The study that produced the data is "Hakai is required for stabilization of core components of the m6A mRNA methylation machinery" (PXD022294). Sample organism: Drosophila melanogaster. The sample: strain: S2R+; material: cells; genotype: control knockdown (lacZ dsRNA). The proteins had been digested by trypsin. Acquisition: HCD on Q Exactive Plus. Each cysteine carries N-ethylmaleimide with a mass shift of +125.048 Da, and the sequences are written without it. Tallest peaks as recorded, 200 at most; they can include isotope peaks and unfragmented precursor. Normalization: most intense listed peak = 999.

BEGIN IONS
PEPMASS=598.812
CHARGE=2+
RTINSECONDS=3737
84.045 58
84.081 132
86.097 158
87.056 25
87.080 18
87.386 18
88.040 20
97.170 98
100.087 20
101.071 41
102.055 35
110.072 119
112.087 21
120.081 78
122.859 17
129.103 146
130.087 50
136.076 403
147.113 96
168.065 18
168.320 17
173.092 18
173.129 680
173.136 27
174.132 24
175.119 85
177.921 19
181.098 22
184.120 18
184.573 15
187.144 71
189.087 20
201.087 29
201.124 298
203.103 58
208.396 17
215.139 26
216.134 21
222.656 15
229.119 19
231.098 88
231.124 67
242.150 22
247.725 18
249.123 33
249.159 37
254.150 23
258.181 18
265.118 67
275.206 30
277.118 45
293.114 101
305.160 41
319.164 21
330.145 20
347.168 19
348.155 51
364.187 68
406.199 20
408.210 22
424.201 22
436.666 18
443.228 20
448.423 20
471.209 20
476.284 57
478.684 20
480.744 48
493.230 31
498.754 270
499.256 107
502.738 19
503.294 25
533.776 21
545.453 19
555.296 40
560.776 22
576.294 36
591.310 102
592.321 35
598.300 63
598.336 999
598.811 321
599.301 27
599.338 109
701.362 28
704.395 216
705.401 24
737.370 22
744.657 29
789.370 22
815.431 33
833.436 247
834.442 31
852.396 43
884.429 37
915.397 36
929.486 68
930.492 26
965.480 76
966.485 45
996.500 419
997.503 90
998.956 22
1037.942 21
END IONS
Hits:
  SLYELDNSKK (high)
Mods: none
Elemental formula: C52H85N13O19
Calculated mass: 1195.6085 Da
Backbone bonds with an ion: 8 of 9
Precursor neutral mass: 1195.609 Da
Matched peaks: 84.045 -> immonium E-H2O | 84.081 -> immonium K-NH3 | 86.097 -> immonium L/I | 87.056 -> immonium N | 88.040 -> immonium D | 102.055 -> immonium E | 129.103 -> y1-H2O | 130.087 -> y1-NH3 | 136.076 -> immonium Y | 147.113 -> y1 | 173.129 -> a2 | 174.132 -> a2 13C | 201.124 -> b2 | 216.134 -> int(SK) | 229.119 -> int(LD) | 258.181 -> y2-NH3 | 265.118 -> int(YE-CO) | 275.206 -> y2 | 293.114 -> int(YE) | 364.187 -> b3 | 406.199 -> int(LYE) | 476.284 -> y4 | 493.230 -> b4 | 498.754 -> y8 2+ | 499.256 -> y8 2+ 13C | 555.296 -> y9 2+ | 591.310 -> y5 | 598.811 -> precursor 2+ | 704.395 -> y6 | 705.401 -> y6 13C | 815.431 -> y7-H2O | 833.436 -> y7 | 834.442 -> y7 13C | 996.500 -> y8 | 997.503 -> y8 13C
Apparently also in the isolation window: TELDESISSSK, 2+, precursor 598.29. Ions: 231.098 -> b2 | 408.210 -> y4 | 737.370 -> y7 | 852.396 -> y8 | 965.480 -> y9